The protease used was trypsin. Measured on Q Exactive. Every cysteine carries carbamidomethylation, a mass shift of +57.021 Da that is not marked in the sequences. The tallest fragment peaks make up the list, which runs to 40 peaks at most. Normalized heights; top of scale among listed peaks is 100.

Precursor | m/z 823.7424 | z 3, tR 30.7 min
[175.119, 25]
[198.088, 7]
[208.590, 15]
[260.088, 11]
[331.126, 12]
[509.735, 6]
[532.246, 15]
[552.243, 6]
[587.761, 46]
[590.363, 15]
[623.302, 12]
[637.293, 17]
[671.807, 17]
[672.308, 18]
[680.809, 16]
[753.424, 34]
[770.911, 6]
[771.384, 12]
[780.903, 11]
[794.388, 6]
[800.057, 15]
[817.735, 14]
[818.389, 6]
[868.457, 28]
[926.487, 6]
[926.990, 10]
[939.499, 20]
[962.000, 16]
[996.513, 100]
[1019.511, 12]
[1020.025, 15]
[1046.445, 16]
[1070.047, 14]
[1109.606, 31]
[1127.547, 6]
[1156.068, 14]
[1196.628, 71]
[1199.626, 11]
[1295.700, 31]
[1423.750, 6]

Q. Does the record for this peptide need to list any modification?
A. None to report.

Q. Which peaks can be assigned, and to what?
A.
m/z 175.119: y1
m/z 590.363: y5
m/z 753.424: y6
m/z 868.457: y7
m/z 939.499: y8
m/z 996.513: y9
m/z 1109.606: y10
m/z 1196.628: y11
m/z 1295.700: y12
m/z 1423.750: y13
m/z 780.903: y14++
m/z 926.487: y16++
m/z 962.000: y17++
m/z 1019.511: y18++
m/z 1070.047: y19++
m/z 1127.547: y20++
m/z 1156.068: y21++
m/z 800.057: y22+++
m/z 331.126: b4
m/z 1046.445: b10
m/z 587.761: b11++
m/z 637.293: b12++
m/z 680.809: b13++
m/z 198.088: b3-H2O
m/z 671.807: b13-H2O++
m/z 672.308: b13-NH3++
m/z 817.735: parent-H2O+++
m/z 260.088: internal-SGD
m/z 926.990: y16++ M+1

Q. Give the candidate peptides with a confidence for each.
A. ASGDTDAKYHQVSLGADYSLSKR
Match confidence: 99%